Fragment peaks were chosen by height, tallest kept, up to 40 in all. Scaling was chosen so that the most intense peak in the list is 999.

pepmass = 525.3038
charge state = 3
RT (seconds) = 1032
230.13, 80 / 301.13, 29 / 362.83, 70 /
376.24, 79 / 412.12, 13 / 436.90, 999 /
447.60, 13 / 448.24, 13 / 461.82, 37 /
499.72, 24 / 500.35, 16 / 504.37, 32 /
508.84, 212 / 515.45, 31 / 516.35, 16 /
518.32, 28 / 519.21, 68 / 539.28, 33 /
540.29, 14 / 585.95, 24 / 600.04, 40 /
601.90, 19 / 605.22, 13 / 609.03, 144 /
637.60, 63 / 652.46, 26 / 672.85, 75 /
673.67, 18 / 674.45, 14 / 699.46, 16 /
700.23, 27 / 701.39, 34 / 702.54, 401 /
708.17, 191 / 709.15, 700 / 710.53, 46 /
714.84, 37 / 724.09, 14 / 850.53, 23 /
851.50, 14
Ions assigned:
m/z 376.24: y1
m/z 539.28: y2
m/z 652.46: y3
m/z 850.53: y5
m/z 637.60: y10^2
m/z 301.13: b1
m/z 362.83: b6^2
m/z 461.82: b8^2
m/z 518.32: b9^2
m/z 600.04: b10^2
m/z 540.29: y2+i
m/z 851.50: y5+i
Best candidate: [+229.1629]-AAGASDVVLYK[+229.1629] with a sodium ion in place of a proton (+21.982 Da) (unlocalised) (about even, 40%)
Observed mass: 1572.890 Da

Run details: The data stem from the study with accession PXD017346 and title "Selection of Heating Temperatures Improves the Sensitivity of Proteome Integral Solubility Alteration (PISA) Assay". Species: Homo sapiens. Experimental condition: material: cell line lysate. Enzyme used for proteolysis: trypsin. Spectra from Orbitrap Fusion, fragmentation method CID. Fragment masses are of low resolution, good to about 0.5 m/z.